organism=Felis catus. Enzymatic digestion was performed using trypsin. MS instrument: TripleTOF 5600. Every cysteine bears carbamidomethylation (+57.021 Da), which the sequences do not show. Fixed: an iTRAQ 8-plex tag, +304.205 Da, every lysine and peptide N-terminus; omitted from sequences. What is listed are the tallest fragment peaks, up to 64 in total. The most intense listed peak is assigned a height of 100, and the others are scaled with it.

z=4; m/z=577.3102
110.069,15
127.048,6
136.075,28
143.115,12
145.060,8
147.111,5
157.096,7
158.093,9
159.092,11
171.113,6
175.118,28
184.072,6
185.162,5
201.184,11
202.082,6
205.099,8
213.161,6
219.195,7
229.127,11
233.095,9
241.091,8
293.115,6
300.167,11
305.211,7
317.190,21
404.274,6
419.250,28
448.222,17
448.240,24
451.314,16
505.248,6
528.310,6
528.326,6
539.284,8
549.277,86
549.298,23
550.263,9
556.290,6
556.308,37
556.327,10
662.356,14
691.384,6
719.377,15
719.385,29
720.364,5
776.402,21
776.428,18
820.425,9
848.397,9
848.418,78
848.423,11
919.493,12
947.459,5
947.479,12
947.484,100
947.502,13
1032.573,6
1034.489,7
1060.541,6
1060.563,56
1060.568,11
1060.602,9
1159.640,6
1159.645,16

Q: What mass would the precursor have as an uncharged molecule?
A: Neutral mass: 2305.212 Da; formula: (m/z − 1.00728) × 4.

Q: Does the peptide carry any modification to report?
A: None.

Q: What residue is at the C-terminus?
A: Arginine [R].

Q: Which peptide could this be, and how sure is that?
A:
* NHYEVLVLGGGSGGITMAAR: 99%

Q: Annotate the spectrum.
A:
y1	175.118
y3	317.190
y4	448.240
y5	549.277
y6	662.356
y7	719.385
y8	776.402
y12	1034.489
b1	419.250
b2	556.308
b3	719.377
b4	848.418
b5	947.484
b6	1060.568
b7	1159.640
y1-NH3	158.093
y2-NH3	229.127
y3-NH3	300.167
b2-NH3	539.284
a2	528.326
a3	691.384
a4	820.425
a5	919.493
a6	1032.573
int. GS	145.060
int. LG	171.113
int. GGS-H2O	184.072
int. GGS	202.082
int. TM-CO	205.099
int. TM	233.095
imm(H)	110.069
imm(Y)	136.075
whole tag	305.211

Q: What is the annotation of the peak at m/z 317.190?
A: Ion y3 is the peak at m/z 317.190: the last 3 residues (AAR), charge 1+.